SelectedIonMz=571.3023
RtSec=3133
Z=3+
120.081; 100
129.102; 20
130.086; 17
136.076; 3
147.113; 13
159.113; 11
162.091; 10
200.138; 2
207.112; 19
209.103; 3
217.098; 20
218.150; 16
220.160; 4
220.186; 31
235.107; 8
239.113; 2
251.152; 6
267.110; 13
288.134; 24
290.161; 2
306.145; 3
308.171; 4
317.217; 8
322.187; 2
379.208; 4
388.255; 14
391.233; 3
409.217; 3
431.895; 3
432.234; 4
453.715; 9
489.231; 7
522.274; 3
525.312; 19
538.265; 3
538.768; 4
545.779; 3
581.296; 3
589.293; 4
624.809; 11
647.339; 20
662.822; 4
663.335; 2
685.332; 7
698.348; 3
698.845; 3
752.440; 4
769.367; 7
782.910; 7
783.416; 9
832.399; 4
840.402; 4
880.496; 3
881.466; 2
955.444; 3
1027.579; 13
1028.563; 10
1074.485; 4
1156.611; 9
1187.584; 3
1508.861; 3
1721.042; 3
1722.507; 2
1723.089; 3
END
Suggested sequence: FSAIHEFQNLHAVAK
Chance of being right: 0.99
Other possibilities: none close
Modifications: none; Formula: C79H118N22O21; Theoretical neutral mass: 1710.8842 Da; Cleavages seen: 14 of 14; Source protein: Glycogen [starch] synthase (Glys, Q9VFC8); Location: 318-332; Protein's organism: Drosophila melanogaster; Observed mass: 1710.885 Da; Order taken from the database: none
What each peak is: y1 +K = 147.113; y2 +A = 218.150; y3 +V = 317.217; y3 2+ = 159.113; y4 +A = 388.255; y5 +H = 525.312; y7 +NL = 752.440; y8 +Q = 880.496; y9 +F = 1027.579; y10 +E = 1156.611; y11 2+ +H = 647.339; y14 2+ +SAI = 782.910; b2 +FS = 235.107; b3 +A = 306.145; b6 +IHE = 685.332; b7 +F = 832.399; b9 +QN = 1074.485; b10 +L = 1187.584; b11 2+ +H = 662.822; b12 2+ +A = 698.348; y1-H2O = 129.102; y1-NH3 = 130.086; y2-H2O = 200.138; y8-NH3 2+ = 432.234; b2-H2O = 217.098; b3-H2O = 288.134; a2 = 207.112; internal-HA = 209.103; internal-HE-CO = 239.113; internal-IH = 251.152; internal-HE = 267.110; internal-HAV = 308.171; internal-AIH = 322.187; internal-HAVA = 379.208; internal-SAIH = 409.217; imm(F) = 120.081; b12 2+ isotope = 698.845; y14 2+ isotope = 783.416

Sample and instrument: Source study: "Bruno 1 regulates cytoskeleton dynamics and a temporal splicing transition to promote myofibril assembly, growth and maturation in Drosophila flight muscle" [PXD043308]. Sample: Drosophila melanogaster. Sample conditions: material: flight muscle. Digestion enzyme: trypsin. Fragmentation by HCD; spectra measured on Q Exactive HF.